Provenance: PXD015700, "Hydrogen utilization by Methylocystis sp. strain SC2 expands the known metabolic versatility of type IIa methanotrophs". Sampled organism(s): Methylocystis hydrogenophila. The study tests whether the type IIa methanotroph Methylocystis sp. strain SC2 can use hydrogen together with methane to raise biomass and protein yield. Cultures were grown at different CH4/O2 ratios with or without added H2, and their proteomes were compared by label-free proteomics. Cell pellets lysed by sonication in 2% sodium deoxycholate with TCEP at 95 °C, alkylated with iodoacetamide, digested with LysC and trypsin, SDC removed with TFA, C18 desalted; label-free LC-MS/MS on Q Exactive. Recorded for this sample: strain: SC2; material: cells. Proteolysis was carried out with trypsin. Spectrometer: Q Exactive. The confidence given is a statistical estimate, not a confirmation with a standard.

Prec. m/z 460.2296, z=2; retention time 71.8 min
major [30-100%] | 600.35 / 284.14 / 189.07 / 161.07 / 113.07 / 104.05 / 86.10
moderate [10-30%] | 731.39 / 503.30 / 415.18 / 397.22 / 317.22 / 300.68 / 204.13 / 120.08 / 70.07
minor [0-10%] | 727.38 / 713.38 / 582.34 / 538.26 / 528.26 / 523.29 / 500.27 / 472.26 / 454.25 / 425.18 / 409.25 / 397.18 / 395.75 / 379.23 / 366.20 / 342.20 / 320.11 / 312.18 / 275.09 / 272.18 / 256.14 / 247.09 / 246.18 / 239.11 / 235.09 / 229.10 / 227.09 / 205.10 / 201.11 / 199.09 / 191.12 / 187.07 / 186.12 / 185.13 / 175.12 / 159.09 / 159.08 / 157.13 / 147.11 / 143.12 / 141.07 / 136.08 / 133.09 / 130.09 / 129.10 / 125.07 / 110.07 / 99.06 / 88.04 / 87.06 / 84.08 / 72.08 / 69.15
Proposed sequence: GMMPWIGK
Conf.: 0.99
Modified residues: none
Calculated monoisotopic mass: 918.4456 Da
Error: -1.0 ppm
Intensity explained: 72%
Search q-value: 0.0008
Neutral mass: 918.445 Da
Order not shown by the fragments: G1-M2
Assignments: imm. M (104.05) | y5 (600.35) | a2 (161.07) | b2 (189.07) | int(PW) (284.14) | imm. L/I (86.10) | y3 (317.22) | y6 (731.39) | y5++ (300.68) | y2 (204.13) | imm. P (70.07) | int(PWI) (397.22) | y4 (503.30) | int(MPW) (415.18) | y1 (147.11) | int(PW-CO) (256.14) | y1-H2O (129.10) | y6++ (366.20) | imm. K-NH3 (84.08) | int(MPWI) (528.26) | y1-NH3 (130.09) | imm. W (159.09) | int(PWIG) (454.25) | int(MP-CO) (201.11) | y2-H2O (186.12) | b3 (320.11) | int(MP) (229.10)